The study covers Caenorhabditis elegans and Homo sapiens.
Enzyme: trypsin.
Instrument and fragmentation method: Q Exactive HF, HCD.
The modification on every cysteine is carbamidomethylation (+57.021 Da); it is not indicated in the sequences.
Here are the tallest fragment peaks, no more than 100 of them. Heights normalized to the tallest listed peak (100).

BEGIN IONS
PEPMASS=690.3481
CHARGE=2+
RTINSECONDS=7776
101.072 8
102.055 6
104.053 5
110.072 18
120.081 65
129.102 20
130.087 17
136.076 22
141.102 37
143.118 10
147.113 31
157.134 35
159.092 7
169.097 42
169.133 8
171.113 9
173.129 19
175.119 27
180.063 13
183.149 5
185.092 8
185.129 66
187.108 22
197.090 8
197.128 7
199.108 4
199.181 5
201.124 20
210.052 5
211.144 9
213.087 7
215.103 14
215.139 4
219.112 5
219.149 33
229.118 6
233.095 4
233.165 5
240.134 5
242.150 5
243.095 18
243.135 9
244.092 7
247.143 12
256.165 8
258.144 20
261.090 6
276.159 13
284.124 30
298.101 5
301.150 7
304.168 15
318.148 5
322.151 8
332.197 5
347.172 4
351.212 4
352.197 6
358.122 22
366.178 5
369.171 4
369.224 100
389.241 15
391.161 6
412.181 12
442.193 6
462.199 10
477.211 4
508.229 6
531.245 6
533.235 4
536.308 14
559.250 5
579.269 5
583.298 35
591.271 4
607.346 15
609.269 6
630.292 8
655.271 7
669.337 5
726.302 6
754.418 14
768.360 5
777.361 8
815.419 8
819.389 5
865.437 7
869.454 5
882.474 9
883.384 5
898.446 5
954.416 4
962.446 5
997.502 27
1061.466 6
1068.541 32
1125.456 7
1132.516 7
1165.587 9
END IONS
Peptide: VDPADQFAFLEK
Reliability: 99%
Mods: none; Calculated monoisotopic mass: 1378.6769 Da; Matched intensity: 37%; Cleavages seen: 10 of 11; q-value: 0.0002; Organism: Caenorhabditis elegans; Order not fixed by the main ion series: V1-D2
Peaks accounted for: 101.07: immonium Q, 102.06: immonium E, 120.08: immonium F, 129.10: y1-H2O, 130.09: y1-NH3, 147.11: y1, 187.11: a2, 197.09: b2-H2O, 215.10: b2, 258.14: y2-H2O, 276.16: y2, 284.12: internal DPA, 332.20: internal AFL, 347.17: internal QFA, 389.24: y3, 391.16: internal DQF, 412.18: internal PADQ, 462.20: internal ADQF, 536.31: y4, 559.25: internal PADQF, 583.30: y10^2+, 607.35: y5, 630.29: internal PADQFA, 754.42: y6, 865.44: y7-NH3, 882.47: y7, 997.50: y8, 1068.54: y9, 1165.59: y10